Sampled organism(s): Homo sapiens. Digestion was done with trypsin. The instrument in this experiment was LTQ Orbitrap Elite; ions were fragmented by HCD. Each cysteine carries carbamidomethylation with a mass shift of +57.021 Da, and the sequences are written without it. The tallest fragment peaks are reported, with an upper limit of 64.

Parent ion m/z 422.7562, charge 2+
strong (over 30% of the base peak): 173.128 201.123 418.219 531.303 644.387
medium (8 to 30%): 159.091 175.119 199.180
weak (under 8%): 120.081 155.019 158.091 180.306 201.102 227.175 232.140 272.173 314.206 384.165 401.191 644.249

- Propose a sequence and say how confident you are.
  SLLLWGR, 99%

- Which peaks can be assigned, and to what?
  175.119: y1, 232.140: y2, 418.219: y3, 531.303: y4, 644.387: y5, 201.123: b2, 314.206: b3, 158.091: y1-NH3, 401.191: y3-NH3, 173.128: a2, 199.180: int(LL-CO), 227.175: int(LL), 159.091: imm(W)

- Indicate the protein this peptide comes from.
  Haptoglobin-related protein (HPR, P00739), residues 9 to 15.

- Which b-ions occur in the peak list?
  b2 and b3.